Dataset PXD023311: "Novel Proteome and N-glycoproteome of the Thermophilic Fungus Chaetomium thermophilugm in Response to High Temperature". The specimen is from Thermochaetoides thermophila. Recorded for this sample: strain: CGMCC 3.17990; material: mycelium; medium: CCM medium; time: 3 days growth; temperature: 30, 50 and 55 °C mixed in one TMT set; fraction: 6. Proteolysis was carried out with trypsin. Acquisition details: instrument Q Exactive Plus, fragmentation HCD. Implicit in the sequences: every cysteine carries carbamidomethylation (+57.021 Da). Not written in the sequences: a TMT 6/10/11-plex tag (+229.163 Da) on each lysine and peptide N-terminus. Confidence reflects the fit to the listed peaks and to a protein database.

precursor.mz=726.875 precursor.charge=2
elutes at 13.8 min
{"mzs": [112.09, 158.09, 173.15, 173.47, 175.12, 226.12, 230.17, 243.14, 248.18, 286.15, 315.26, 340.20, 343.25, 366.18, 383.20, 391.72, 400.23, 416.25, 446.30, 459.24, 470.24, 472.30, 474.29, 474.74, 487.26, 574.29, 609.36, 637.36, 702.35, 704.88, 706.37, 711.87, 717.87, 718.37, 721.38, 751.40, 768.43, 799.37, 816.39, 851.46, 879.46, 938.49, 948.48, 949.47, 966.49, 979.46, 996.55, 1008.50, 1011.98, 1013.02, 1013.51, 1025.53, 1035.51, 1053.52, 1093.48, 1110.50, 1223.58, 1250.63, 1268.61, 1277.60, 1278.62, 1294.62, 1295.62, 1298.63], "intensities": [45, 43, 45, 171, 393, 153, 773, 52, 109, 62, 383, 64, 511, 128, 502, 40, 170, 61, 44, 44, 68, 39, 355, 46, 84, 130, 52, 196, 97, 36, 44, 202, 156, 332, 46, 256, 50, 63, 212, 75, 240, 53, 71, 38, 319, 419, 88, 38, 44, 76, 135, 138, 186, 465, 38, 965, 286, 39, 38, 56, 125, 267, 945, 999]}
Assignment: IMYNQSSPQR
Match confidence: 0.99
Alternative assignments: -
PTMs: only the fixed ones
Matched intensity: 65%
Cleavages seen: 8 of 9
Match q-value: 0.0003
Species: Chaetomium thermophilum
Measured neutral mass: 1451.735 Da
Residues the ladder does not order: P8-Q9
Matched peaks: 175.12 y1, 400.23 y3, 487.26 y4, 574.29 y5, 702.35 y6, 816.39 y7, 979.46 y8, 1110.50 y9, 343.25 b1, 474.29 b2, 637.36 b3, 751.40 b4, 879.46 b5, 966.49 b6, 1053.52 b7, 158.09 y1-NH3, 286.15 y2-NH3, 383.20 y3-NH3, 470.24 y4-NH3, 799.37 y7-NH3, 1093.48 y9-NH3, 948.48 b6-H2O, 949.47 b6-NH3, 1035.51 b7-H2O, 315.26 a1, 446.30 a2, 609.36 a3, 851.46 a5, 938.49 a6, 1025.53 a7, 717.87 parent-H2O 2+, 718.37 parent-NH3 2+, 226.12 internal PQ, 112.09 immonium R-NH3, 230.17 intact tag